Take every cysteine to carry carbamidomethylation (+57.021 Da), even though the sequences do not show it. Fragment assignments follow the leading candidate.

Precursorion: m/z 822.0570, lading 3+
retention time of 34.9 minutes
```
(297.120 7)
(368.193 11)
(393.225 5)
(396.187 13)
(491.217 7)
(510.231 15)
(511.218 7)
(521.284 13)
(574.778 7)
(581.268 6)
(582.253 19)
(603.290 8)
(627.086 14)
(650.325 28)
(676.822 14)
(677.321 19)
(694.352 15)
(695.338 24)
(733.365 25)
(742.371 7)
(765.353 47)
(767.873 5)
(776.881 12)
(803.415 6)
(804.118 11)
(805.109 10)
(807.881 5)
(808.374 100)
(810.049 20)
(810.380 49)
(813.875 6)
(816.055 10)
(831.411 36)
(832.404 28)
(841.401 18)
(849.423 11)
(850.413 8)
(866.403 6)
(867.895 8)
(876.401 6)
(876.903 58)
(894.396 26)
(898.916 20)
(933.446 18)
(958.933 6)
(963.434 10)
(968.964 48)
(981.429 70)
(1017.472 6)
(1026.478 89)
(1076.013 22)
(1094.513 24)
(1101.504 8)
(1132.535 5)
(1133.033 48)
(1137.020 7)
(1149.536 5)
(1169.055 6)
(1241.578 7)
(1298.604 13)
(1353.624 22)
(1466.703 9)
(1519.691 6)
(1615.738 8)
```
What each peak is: y3 393.23; y4 521.28; y5 650.33; y6 765.35; y7 894.40; y8 981.43; y8²⁺ 491.22; y9 1094.51; y10 1241.58; y11 1298.60; y14 1615.74; y14²⁺ 808.37; y15²⁺ 876.90; y16²⁺ 933.45; y17²⁺ 968.96; y18²⁺ 1026.48; y19²⁺ 1076.01; y20²⁺ 1133.03; b8 849.42; b14²⁺ 742.37; b16²⁺ 850.41; y15-H2O²⁺ 867.90; y18-H2O²⁺ 1017.47; b3-NH3 297.12; b4-NH3 396.19; b5-H2O 510.23; b5-NH3 511.22; b6-H2O 581.27; b6-NH3 582.25; b7-H2O 694.35; b7-NH3 695.34; b8-H2O 831.41; b11-NH3 1149.54; b11-H2O²⁺ 574.78; b12-H2O²⁺ 603.29; b13-NH3 1353.62; b13-H2O²⁺ 676.82; b13-NH3²⁺ 677.32; b14-NH3 1466.70; b14-H2O²⁺ 733.37; b15-H2O²⁺ 776.88; b16-H2O²⁺ 841.40; b17-H2O²⁺ 898.92; b21-NH3²⁺ 1137.02; precursor-H2O³⁺ 816.06
Call: QANVDAIHPGYGFLSEN[+0.9840]EQFAR
Confidence in the match: 0.99
Competing matches: none
Mods: deamidation on N17
Molecular formula: C109H158N30O36
Error: +1.5 ppm
Share of listed intensity explained: 82%
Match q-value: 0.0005
Observed mass: 2463.149 Da
Order taken from the database: Q1-A2, P9-Y11, F20-R22

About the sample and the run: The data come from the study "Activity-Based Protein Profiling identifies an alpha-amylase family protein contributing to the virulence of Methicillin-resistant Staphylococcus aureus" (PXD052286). The origin of the sample is Staphylococcus aureus. Sample conditions: strain: USA300 JE2; material: cells; medium: tryptic soy agar with 100 mM MgCl2; time: 24 h growth; extract: streptavidin enrichment of probe-labelled proteins. The protein sample was treated with trypsin for digestion. Fragment spectra were generated by CID and measured on LTQ Orbitrap.